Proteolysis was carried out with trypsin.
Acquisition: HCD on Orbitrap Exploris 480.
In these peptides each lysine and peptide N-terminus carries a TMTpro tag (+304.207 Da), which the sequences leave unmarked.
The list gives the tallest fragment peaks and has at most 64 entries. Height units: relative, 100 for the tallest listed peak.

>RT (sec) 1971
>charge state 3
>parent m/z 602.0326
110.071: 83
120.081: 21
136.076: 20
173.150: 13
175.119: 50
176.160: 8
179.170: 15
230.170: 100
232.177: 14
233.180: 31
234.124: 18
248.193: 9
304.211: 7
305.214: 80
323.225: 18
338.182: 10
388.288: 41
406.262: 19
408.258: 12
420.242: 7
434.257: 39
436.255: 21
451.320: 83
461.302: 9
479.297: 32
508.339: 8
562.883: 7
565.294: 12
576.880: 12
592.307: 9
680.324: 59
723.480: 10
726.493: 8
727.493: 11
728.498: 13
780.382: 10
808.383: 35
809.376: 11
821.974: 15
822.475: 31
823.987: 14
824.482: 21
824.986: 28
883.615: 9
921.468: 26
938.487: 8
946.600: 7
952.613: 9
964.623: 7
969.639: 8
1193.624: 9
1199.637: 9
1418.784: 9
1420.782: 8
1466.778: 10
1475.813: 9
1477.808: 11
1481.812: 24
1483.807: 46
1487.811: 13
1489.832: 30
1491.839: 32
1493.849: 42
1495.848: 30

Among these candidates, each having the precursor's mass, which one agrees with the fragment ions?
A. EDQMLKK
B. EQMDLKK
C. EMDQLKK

C, namely EMDQLKK. Matched b and y ions stand at 5 for A, 5 for B and 8 for C.

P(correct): 99%
Peak labels: 451.320 -> y1, 305.214 -> cleaved tag, 680.324 -> b3, 434.257 -> b1, 808.383 -> b4, 921.468 -> b5, 406.262 -> a1, 565.294 -> b2, 780.382 -> a4, 883.615 -> y2, 562.883 -> y4++